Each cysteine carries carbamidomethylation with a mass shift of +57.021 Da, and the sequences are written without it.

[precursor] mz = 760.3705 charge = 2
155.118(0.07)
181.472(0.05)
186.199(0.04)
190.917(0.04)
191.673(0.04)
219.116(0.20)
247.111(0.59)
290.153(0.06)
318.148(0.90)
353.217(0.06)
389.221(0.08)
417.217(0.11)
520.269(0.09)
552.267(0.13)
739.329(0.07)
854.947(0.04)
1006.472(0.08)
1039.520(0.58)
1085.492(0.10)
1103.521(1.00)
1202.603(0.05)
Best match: M[+15.9949]VAVPPGMQIDAM[+15.9949]K
Confidence: 0.45
Alternatives: M[+15.9949]VAVPPGM[+15.9949]QIDAMK, 0.40
Same sequence; the site is what is uncertain.
Protein match: HSP20-1 (RvY_01018-1, A0A1D1UF75)
Neutral mass: 1518.726 Da
Fragment ions under the best match: a2 = 219.116; b2 = 247.111; a3 = 290.153; b3 = 318.148; b4-CH4SO = 353.217; a4 = 389.221; b4 = 417.217; y10-CH4SO^2+ = 520.269; y10^2+ = 552.267; y9 = 1006.472; y10-CH4SO = 1039.520; y10 = 1103.521; y11 = 1202.603

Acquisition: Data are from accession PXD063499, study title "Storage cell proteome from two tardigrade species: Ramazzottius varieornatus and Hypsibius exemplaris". Organisms in this study: Ramazzottius varieornatus and Hypsibius exemplaris. The sample: material: storage cells; treatment: starved 48 h. The sample was digested using trypsin. Recorded with HCD fragmentation (instrument: Orbitrap Exploris 480).